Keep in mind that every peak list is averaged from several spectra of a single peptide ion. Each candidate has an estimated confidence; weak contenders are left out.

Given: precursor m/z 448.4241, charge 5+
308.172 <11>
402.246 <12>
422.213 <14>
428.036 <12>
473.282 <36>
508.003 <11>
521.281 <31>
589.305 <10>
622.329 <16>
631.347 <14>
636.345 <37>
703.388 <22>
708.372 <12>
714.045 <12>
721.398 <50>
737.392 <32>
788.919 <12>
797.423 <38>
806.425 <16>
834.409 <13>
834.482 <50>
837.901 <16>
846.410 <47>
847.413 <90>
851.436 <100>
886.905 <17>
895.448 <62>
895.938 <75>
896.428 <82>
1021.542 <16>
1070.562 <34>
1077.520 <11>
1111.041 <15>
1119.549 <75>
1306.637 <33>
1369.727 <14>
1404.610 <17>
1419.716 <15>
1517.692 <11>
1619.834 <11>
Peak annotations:
m/z 402.246: y3+
m/z 473.282: y4+
m/z 636.345: y5+
m/z 737.392: y6+
m/z 851.436: y7+
m/z 1021.542: y9+
m/z 1404.610: y12+
m/z 1517.692: y13+
m/z 308.172: b3+
m/z 422.213: b4+
m/z 521.281: b5+
m/z 622.329: b6+
m/z 721.398: b7+
m/z 834.482: b8+
m/z 834.409: y7-NH3+
m/z 1306.637: y12-H3PO4+
m/z 1419.716: y13-H3PO4+
m/z 1619.834: y15-H3PO4+
m/z 703.388: b7-H2O+
m/z 1119.549: precursor++
Best match: LGHNVTVISES[Phospho]GINTYAQVR [moderate, 80%]; or LGHNVTVIS[Phospho]ESGINTYAQVR [very weak, 20%]

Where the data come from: Taxonomy: Escherichia coli. Fragmentation type: HCD.